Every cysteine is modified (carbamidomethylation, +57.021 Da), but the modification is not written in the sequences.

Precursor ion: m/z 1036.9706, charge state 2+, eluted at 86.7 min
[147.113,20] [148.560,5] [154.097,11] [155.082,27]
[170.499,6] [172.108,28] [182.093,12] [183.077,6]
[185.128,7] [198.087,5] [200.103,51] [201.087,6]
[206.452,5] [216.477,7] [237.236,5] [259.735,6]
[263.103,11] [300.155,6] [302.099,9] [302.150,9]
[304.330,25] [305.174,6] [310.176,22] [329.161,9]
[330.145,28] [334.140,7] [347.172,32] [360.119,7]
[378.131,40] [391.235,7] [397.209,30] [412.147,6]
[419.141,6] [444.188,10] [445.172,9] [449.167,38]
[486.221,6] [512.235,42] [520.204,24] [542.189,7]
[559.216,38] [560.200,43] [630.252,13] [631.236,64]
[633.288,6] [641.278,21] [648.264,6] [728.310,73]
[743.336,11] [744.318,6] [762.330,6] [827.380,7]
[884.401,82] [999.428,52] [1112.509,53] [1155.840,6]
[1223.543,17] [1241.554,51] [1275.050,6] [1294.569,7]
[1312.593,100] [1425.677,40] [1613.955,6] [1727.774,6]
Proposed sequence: QAFDDALAELDGVSEDSYK
Conf.: almost certain
Calculated monoisotopic mass: 2071.9222 Da | Precursor mass error: +2.1 ppm | Explained intensity: 83% | Bond coverage: 15 of 18 | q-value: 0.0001 | Order not shown by the fragments: Q1-A2, D4-A6
What each peak is: 147.113 is y1; 172.108 is a2; 182.093 is b2-H2O; 183.077 is b2-NH3; 185.128 is internal-AL; 200.103 is b2; 201.087 is internal-AE; 263.103 is internal-FD; 300.155 is internal-DAL; 302.099 is internal-DDA; 310.176 is y2; 329.161 is b3-H2O; 330.145 is b3-NH3; 334.140 is internal-AFD; 347.172 is b3; 378.131 is internal-FDD; 397.209 is y3; 419.141 is internal-SEDS; 444.188 is b4-H2O; 445.172 is b4-NH3; 449.167 is internal-AFDD; 512.235 is y4; 559.216 is b5-H2O; 560.200 is b5-NH3; 630.252 is b6-H2O; 631.236 is b6-NH3; 641.278 is y5; 648.264 is b6; 728.310 is y6; 743.336 is b7-H2O; 744.318 is b7-NH3; 827.380 is y7; 884.401 is y8; 999.428 is y9; 1112.509 is y10; 1223.543 is y11-H2O; 1241.554 is y11; 1312.593 is y12; 1425.677 is y13

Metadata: The peptides result from digestion with trypsin. These spectra were measured on Q Exactive.